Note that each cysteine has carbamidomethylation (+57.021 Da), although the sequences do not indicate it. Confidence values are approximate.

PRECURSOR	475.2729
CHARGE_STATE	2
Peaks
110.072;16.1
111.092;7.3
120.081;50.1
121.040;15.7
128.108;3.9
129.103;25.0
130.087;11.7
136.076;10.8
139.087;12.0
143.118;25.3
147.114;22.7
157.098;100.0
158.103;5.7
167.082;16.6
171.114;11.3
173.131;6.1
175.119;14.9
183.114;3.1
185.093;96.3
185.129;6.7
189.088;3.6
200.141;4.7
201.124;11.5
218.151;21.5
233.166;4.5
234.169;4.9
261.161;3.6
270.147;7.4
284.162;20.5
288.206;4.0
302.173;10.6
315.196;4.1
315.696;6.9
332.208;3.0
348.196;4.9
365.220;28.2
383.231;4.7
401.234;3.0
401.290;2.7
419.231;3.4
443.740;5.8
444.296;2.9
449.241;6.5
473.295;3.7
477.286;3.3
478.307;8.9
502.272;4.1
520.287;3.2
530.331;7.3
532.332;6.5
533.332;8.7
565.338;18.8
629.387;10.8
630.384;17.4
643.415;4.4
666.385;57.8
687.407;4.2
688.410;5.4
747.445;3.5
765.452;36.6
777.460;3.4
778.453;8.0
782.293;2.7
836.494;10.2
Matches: {"(ac)-AAVTSLFAK": "85%", "something else": "15%"}
Calculated mass: 948.5280 Da
Error: +3.4 ppm
Share of listed intensity explained: 73%
Backbone bonds with an ion: 8 of 8
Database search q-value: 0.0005
Source protein: Hemoglobin fetal subunit beta (P02081)
Residues: 8-16
Protein's organism: Bos taurus
Neutral mass: 948.531 Da
Peak annotations:
147.11,y1+
218.15,y2+
365.22,y3+
478.31,y4+
565.34,y5+
666.39,y6+
765.45,y7+
383.23,y7++
836.49,y8+
185.09,b2+
284.16,b3+
129.10,y1-H2O+
130.09,y1-NH3+
200.14,y2-H2O+
201.12,y2-NH3+
348.20,y3-NH3+
747.45,y7-H2O+
167.08,b2-H2O+
157.10,a2+
143.12,AV-CO internal
171.11,AV internal
189.09,TS internal
233.17,LF-CO internal
261.16,LF internal
302.17,TSL internal
419.23,SLFA internal
449.24,TSLF internal
120.08,F immonium
158.10,a2+ 13C

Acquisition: The sample derives from Homo sapiens. Conditions of this sample: material: integrin adhesion complexes from keratinocytes; time: 72 h culture; extract: DTBP-crosslinked integrin adhesion complex isolation, in-gel trypsin digestion. The proteins had been digested by trypsin. The instrument in this experiment was Q Exactive HF.